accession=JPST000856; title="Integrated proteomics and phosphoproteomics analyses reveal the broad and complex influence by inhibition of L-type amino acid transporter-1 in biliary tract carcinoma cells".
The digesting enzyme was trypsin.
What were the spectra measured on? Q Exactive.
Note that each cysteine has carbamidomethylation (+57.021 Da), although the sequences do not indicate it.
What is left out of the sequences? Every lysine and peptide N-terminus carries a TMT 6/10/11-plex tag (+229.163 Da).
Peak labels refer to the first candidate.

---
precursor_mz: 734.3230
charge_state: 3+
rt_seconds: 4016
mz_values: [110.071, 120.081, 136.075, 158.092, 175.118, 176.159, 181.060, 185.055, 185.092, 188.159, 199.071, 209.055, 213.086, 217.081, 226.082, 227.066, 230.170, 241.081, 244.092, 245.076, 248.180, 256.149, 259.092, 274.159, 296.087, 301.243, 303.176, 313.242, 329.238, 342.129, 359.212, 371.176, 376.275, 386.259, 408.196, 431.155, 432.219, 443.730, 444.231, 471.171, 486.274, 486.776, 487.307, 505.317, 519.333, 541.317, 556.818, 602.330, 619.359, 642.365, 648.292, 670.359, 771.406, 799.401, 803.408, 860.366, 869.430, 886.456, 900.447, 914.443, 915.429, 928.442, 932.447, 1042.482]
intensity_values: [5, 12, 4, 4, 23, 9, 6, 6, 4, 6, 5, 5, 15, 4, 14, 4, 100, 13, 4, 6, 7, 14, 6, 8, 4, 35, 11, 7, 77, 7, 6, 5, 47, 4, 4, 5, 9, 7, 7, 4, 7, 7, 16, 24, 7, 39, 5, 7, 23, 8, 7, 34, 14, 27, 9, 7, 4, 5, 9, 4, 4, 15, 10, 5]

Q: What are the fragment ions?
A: 376.28 (y1 +K); 505.32 (y2 +E); 619.36 (y3 +N); 329.24 (b1 +V); 541.32 (b3 +PD); 670.36 (b4 +E); 799.40 (b5 +E); 928.44 (b6 +E); 1042.48 (b7 +N); 487.31 (y2-18); 602.33 (y3-17); 803.41 (y5-98); 932.45 (y6-98); 301.24 (a1); 642.37 (a4); 771.41 (a5); 900.45 (a6); 185.09 (int PD-28); 213.09 (int PD); 217.08 (int DE-28); 226.08 (int EN-18); 227.07 (int DE-18); 241.08 (int EE-18); 244.09 (int EN); 245.08 (int DE); 259.09 (int EE); 342.13 (int PDE); 471.17 (int PDEE); 230.17 (tag ion)

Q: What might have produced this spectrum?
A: VPDEEENEES[Phospho]DNEK (99%)
Likely co-fragmented peptide: ERQENILVEPDTDEQR/3 at m/z 734.04, with 175.12 (y1); 303.18 (y2); 432.22 (y3); 648.29 (y5); 860.37 (y7); 886.46 (b5)